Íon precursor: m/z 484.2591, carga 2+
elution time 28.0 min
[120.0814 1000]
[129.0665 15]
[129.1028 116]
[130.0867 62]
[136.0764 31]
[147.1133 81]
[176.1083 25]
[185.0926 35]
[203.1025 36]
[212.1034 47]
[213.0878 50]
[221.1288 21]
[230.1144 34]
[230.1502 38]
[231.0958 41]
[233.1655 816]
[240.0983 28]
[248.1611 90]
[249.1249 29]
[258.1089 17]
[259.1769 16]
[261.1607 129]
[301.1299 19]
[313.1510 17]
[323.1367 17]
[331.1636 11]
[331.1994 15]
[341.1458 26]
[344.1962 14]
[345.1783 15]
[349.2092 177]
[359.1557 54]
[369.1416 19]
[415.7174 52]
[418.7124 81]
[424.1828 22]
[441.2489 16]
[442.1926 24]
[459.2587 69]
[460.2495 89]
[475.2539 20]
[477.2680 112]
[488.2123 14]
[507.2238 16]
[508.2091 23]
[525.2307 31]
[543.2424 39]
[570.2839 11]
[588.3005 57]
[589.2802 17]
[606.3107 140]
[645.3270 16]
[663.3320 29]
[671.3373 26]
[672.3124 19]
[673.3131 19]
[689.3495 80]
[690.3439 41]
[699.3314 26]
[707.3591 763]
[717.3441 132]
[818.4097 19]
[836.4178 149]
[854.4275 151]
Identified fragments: 147.11 = y1+ +K, 248.16 = y2+ +T, 349.21 = y3+ +T, 477.27 = y4+ +Q, 606.31 = y5+ +E, 707.36 = y6+ +T, 854.43 = y7+ +F, 261.16 = b2+ +LF, 129.10 = y1-H2O+, 130.09 = y1-NH3+, 230.15 = y2-H2O+, 331.20 = y3-H2O+, 459.26 = y4-H2O+, 588.30 = y5-H2O+, 589.28 = y5-NH3+, 689.35 = y6-H2O+, 345.18 = y6-H2O++, 836.42 = y7-H2O+, 418.71 = y7-H2O++, 344.20 = b3-H2O+, 233.17 = a2+, 475.25 = prec-H2O++, 185.09 = internal-TT-H2O, 203.10 = internal-TT, 212.10 = internal-QT-H2O, 221.13 = internal-FT-CO, 230.11 = internal-QT, 240.10 = internal-EQ-H2O, 249.12 = internal-FT, 258.11 = internal-EQ, 313.15 = internal-QTT-H2O, 331.16 = internal-QTT, 341.15 = internal-TEQ-H2O, 359.16 = internal-TEQ, 120.08 = Imm-F
Peptide: LFTEQTTK, 99%
Cleavages seen: 7 of 7
Source protein: Stromal membrane-associated protein 1 (SMAP1, Q8IYB5)
Protein positions: 284-291
Species: Homo sapiens
Observed mass: 966.504 Da
Stretches of unproven order: none

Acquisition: The material is from Homo sapiens. Spectra were acquired by HCD fragmentation.